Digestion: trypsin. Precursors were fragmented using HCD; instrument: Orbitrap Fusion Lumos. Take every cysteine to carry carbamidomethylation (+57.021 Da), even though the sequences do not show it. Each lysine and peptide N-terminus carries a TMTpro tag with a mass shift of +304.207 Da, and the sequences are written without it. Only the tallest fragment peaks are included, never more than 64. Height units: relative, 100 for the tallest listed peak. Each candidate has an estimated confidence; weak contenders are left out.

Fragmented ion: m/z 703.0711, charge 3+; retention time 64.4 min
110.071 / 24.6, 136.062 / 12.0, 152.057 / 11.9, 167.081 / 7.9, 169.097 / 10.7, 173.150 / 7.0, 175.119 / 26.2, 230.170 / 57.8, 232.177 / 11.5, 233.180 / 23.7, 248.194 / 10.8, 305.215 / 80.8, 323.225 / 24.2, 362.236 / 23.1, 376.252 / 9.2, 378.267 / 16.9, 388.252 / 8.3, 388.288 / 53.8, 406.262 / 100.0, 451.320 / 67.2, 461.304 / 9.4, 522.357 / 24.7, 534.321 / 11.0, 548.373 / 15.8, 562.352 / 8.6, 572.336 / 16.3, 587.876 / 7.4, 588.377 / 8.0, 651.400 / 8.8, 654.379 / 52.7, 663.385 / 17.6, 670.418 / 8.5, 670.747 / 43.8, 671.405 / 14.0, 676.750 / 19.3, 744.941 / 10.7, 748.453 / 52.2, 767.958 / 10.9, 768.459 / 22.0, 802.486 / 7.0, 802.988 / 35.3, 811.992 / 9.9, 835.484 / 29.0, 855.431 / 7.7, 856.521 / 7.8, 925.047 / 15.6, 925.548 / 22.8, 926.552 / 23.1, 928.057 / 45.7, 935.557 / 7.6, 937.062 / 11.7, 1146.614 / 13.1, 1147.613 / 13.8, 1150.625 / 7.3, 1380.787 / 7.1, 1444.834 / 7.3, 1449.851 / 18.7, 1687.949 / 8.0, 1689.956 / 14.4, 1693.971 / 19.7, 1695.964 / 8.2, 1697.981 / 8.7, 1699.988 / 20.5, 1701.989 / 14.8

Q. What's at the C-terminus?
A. It is lysine (K).

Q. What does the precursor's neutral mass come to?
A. It comes to 2106.191 Da, via (m/z − 1.00728) × 3.

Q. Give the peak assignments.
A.
451.320: y1+
522.357: y2+
651.400: y3+
748.453: y4+
835.484: y5+
406.262: b1+
802.486: y10-H3PO4++
572.336: b3-H3PO4+
671.405: b4-H3PO4+
587.876: b6-H3PO4++
378.267: a1+
670.418: parent-H3PO4+++
305.215: tag ion
588.377: b6-H3PO4++ isotope

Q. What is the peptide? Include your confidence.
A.
* TPS[Phospho]VAKSPEAK - 99%

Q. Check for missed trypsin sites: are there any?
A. 1; cleavage was missed after K6.

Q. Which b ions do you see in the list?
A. b1.

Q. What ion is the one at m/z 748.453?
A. m/z 748.453 is labelled y4+, which refers to the last 4 residues (PEAK), charge 1+.